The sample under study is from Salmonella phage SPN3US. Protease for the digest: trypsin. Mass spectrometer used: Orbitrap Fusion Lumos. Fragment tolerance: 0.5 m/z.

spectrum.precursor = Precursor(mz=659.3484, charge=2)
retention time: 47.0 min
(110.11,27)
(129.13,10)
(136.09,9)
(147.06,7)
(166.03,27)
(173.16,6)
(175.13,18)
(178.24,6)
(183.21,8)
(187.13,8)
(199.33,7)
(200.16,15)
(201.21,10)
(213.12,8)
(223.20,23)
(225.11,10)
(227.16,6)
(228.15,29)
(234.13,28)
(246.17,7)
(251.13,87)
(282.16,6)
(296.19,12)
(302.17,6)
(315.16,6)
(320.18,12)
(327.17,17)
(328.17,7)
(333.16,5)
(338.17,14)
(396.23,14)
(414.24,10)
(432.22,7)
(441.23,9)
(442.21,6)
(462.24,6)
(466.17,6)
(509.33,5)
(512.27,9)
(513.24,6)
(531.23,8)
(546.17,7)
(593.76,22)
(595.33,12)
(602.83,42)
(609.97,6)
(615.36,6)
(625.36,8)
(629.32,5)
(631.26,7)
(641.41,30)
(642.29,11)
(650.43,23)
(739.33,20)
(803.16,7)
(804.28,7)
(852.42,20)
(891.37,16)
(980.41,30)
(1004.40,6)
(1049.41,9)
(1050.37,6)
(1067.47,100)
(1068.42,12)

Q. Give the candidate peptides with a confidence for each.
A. LHSQLNYSSLR
Certainty: 99%

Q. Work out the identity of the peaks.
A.
- y9, 1067.47
- b2, 251.13
- y10++, 602.83
- y8, 980.41
- b2-NH3, 234.13
- imm(H), 110.11
- parent-H2O++, 650.43
- a2, 223.20
- y6, 739.33
- y7, 852.42
- y1, 175.13
- b3, 338.17
- y9 iso1, 1068.42
- b3-H2O, 320.18
- imm(Y), 136.09
- y5, 625.36
- y4, 462.24
- b4, 466.17

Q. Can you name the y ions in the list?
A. y1, y4, y5, y6, y7, y8, y9 and y10.